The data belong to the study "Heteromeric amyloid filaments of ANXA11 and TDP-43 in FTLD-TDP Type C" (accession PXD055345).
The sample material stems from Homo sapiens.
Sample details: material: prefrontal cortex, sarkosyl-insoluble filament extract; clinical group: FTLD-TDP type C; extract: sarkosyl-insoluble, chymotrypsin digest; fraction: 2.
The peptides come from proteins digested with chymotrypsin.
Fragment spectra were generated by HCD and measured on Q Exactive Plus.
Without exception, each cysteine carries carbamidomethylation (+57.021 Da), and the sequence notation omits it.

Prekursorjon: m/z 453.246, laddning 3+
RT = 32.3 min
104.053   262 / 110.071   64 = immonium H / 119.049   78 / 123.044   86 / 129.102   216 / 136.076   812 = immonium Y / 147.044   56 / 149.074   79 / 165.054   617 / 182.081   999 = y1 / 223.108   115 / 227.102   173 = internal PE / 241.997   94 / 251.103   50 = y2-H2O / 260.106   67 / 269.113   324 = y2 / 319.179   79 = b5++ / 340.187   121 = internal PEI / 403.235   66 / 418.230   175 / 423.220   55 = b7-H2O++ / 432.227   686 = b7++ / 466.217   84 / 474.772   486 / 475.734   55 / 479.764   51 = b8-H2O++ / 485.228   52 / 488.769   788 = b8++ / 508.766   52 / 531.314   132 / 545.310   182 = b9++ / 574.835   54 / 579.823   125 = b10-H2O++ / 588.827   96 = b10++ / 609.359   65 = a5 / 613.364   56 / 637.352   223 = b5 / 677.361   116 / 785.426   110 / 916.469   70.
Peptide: RKQSHPEIISY, 99%
PTMs: none; Formula: C60H96N18O18; Calculated monoisotopic mass: 1356.7150 Da; Cleavages seen: 5 of 10; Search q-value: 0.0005; From protein: LETM1 domain-containing protein 1 (LETMD1, Q6P1Q0); Taxon: Homo sapiens; Measured neutral mass: 1356.716 Da; Residues the ladder does not order: R1-H5, P6-E7